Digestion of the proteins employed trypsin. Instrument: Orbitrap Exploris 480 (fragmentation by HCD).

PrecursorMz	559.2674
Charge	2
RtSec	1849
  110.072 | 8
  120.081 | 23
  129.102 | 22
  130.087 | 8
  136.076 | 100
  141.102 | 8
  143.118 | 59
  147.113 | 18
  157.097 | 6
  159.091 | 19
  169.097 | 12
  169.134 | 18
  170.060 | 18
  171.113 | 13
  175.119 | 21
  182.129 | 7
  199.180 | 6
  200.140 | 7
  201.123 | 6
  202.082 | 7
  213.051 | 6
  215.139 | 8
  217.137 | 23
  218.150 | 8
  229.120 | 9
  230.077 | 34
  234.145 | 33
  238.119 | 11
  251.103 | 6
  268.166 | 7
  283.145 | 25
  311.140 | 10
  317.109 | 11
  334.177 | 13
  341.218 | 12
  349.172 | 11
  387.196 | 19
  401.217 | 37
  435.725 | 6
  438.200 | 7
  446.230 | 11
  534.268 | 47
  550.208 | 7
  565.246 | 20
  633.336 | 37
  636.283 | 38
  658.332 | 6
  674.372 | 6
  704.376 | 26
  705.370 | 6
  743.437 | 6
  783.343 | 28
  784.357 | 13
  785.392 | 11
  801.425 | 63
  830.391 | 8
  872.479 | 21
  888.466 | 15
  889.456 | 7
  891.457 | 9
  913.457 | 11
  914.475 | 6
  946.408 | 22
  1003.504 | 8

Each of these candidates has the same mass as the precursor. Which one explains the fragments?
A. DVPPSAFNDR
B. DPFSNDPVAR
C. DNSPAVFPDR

The answer is C, DNSPAVFPDR. Looking at matched b and y ions, we get 1 for A, 1 for B and 10 for C.

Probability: 99%
Peak identities: 801.425 y(7), 534.268 y(4), 633.336 y(5), 401.217 y(7)++, 230.077 b(2), 704.376 y(6), 120.081 immonium F, 175.119 y(1), 387.196 y(3), 888.466 y(8), 317.109 b(3), 202.082 a(2), 268.166 int. PAV, 213.051 b(2)-NH3, 435.725 y(8)-H2O++